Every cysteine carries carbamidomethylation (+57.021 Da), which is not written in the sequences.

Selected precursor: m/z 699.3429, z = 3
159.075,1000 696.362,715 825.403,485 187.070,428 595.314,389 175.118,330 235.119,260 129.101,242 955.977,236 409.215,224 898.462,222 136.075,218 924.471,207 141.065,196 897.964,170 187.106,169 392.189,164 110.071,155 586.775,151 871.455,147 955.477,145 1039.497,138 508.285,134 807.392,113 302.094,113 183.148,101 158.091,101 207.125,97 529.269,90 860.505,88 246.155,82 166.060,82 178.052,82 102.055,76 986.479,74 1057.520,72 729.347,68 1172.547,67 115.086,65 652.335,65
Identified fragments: 175.12 y1 | 246.16 y2 | 409.22 y3 | 508.29 y4 | 595.31 y5 | 696.36 y6 | 825.40 y7 | 924.47 y8 | 1039.50 y9 | 897.96 y16++ | 955.48 y17++ | 187.07 b2 | 302.09 b3 | 729.35 b7 | 1057.52 b10 | 1172.55 b11 | 586.78 b11++ | 158.09 y1-NH3 | 392.19 y3-NH3 | 807.39 y7-H2O | 159.08 a2 | 187.11 int SV | 102.06 imm E | 136.08 imm Y | 898.46 y16++ isotope | 955.98 y17++ isotope
Candidate sequences: {"DADGTLRKAEDVETSVYAR": "99%"}
PTMs: none | Theoretical neutral mass: 2095.0182 Da | Precursor error: -5.4 ppm | Matched intensity: 78% | Backbone bonds with an ion: 12 of 18 | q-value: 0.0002 | Protein: DNA-directed RNA polymerase subunit beta' (rpoC, Q8CJT1) | Species: Streptomyces coelicolor | Observed mass: 2095.007 Da | Order not shown by the fragments: D1-A2, G4-R7, K8-E10

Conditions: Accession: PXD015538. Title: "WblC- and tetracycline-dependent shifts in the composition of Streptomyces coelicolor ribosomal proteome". The sample derives from Streptomyces coelicolor A3(2). Sample conditions: strain: A3(2); material: 70S ribosome fraction; genotype: wild type; treatment: untreated. Cleavage enzyme: trypsin. For these measurements the instrument was Q Exactive and fragmentation was done by HCD.